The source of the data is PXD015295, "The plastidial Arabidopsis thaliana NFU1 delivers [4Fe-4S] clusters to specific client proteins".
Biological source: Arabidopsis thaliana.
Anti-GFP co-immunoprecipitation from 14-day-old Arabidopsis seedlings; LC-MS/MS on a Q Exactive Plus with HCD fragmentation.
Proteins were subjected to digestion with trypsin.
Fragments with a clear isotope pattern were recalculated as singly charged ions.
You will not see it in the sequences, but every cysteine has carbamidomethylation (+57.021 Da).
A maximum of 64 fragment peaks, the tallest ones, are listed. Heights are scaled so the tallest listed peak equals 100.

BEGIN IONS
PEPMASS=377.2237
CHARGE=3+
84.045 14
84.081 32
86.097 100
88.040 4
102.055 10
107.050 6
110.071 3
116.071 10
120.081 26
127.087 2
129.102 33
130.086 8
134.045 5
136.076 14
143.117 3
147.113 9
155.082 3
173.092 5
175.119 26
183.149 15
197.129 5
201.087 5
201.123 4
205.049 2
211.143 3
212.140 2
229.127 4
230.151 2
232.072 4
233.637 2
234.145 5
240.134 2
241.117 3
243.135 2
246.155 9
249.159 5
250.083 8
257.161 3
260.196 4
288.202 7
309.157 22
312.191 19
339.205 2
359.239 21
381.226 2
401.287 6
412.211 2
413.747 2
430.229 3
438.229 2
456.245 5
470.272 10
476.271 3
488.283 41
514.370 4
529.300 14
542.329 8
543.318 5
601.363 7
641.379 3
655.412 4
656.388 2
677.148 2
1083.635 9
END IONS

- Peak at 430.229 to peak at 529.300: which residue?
  The peaks are 99.071 apart, matching valine (V) with residue mass 99.068.

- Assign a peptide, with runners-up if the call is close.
  - TKAEVIEIAR 0.99

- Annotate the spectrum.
    86.097 immonium L/I
  488.283 y4
  84.081 immonium K-NH3
  175.119 y1
  359.239 y3
  529.300 b5
  84.045 immonium E-H2O
  102.055 immonium E
  470.272 y4-H2O
  246.155 y2
  601.363 y5
  229.127 y2-NH3
  430.229 b4
  230.151 b2
  212.140 b2-H2O

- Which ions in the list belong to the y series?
  y1, y2, y3, y4 and y5.

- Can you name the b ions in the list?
  b2, b4 and b5.